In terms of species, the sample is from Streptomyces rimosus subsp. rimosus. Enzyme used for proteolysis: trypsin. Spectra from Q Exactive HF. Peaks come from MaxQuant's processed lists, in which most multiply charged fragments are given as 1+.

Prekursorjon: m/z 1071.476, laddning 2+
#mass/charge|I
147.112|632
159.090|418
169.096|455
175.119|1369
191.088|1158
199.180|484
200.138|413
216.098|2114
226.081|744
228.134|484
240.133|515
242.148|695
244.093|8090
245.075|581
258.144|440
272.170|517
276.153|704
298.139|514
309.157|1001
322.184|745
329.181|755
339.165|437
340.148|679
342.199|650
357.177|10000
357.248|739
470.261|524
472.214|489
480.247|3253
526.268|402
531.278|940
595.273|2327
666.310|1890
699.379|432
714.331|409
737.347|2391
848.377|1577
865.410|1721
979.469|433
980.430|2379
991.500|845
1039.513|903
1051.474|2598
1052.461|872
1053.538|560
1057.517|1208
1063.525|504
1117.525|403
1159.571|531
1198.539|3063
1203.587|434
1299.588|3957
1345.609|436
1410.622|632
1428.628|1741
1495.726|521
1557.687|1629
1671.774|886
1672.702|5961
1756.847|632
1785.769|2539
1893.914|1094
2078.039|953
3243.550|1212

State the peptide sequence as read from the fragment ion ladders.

Precursor m/z = 1071.476, charge = 2+, neutral mass = 2140.937 Da.

The y ions, taken from the C-terminus, build up from water plus a proton (19.018):
y1 147.112: +128.094 = K
y2 276.153: +129.041 = E
y4 480.247: +204.094 = possibly F + G (order not shown)
y5 595.273: +115.026 = D
y6 666.310: +71.037 = A
y7 737.347: +71.037 = A
y8 865.410: +128.063 = Q
y9 980.430: +115.020 = D
y10 1051.474: +71.044 = A
y11 1198.539: +147.065 = F
y12 1299.588: +101.049 = T
y13 1428.628: +129.040 = E
y14 1557.687: +129.059 = E
y15 1672.702: +115.015 = D
y16 1785.769: +113.067 = L/I
Subtract the last y ion from the whole peptide (MH+): 356.18 = an unread stretch

In the b series, reading runs from the N-terminus and begins at a proton (1.007):
b2 244.093: +243.086 = possibly D + Q, or E + N, or G + W (order not shown)
b3 357.177: +113.084 = L/I
b4 470.261: +113.084 = L/I
b6 714.331: +244.070 = possibly D + E, or M(+15.99) + P (order not shown)

Together the steps give (243.086 Da)LLDEETFADQAAD(204.094 Da)EK, with each open stretch written as its mass. Each L may be isoleucine.

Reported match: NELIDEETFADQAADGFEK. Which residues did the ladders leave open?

243.086 = NE (calculated 243.086)
204.094 = GF (calculated 204.090)
Total: 2140.944 Da calculated, 2140.937 Da from the precursor.

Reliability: 99%
What each peak is: 147.112 (y(1)), 216.098 (a(2)), 226.081 (b(2)-H2O), 244.093 (b(2)), 245.075 (int(DE)), 258.144 (y(2)-H2O), 276.153 (y(2)), 329.181 (a(3)), 339.165 (b(3)-H2O), 340.148 (b(3)-NH3), 357.177 (b(3)), 470.261 (b(4)), 480.247 (y(4)), 595.273 (y(5)), 666.310 (y(6)), 714.331 (b(6)), 737.347 (y(7)), 848.377 (y(8)-NH3), 865.410 (y(8)), 980.430 (y(9)), 1051.474 (y(10)), 1198.539 (y(11)), 1299.588 (y(12)), 1410.622 (y(13)-H2O), 1428.628 (y(13)), 1557.687 (y(14)), 1672.702 (y(15)), 1785.769 (y(16))